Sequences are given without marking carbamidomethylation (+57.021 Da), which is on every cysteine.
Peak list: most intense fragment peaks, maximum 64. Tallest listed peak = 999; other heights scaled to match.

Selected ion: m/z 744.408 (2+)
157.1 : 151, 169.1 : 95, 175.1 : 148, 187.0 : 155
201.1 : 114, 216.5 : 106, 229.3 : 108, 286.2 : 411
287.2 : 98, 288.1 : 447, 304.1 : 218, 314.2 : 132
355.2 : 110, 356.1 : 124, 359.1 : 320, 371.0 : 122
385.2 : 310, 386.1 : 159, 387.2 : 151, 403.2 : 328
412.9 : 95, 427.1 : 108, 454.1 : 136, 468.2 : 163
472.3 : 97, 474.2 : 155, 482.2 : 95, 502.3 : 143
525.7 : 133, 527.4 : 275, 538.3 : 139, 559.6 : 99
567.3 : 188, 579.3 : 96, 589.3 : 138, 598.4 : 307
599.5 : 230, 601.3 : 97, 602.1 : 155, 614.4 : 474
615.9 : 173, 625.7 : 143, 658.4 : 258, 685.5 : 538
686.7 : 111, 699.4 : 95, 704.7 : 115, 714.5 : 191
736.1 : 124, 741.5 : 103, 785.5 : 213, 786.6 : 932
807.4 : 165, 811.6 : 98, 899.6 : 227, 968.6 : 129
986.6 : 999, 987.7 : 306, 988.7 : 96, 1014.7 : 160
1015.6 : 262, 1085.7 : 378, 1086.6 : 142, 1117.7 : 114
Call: SDTVVSLTASPAAIR
Probability: 0.99
PTMs: none | Matched intensity: 57% | Backbone bonds with an ion: 10 of 14 | From protein: Biotin synthase (bioB, A9W8M8) | Residues: 2-16 | Protein's organism: Methylorubrum extorquens | Order not shown by the fragments: S1-T3, P11-A12, I14-R15
Peak assignments:
157.1,y(1)-18
175.1,y(1) or a(2)
286.2,b(3)-18
288.1,y(2)
304.1,b(3)
359.1,y(3)
385.2,b(4)-18
403.2,b(4)
474.2,a(5)
502.3,b(5)
527.4,y(5)
589.3,b(6)
614.4,y(6)
685.5,y(7)
686.7,y(7) 13C
785.5,b(8)-18
786.6,y(8)
899.6,y(9)
968.6,y(10)-18
986.6,y(10)
987.7,y(10) 13C
1085.7,y(11)
1086.6,y(11) 13C

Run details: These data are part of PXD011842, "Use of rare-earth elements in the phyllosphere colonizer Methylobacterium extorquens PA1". Sample origin: Methylorubrum extorquens PA1. The sample was digested using trypsin. Fragmentation: HCD; instrument: Orbitrap Fusion. Fragments were measured at unit resolution, so match them within 0.5 m/z.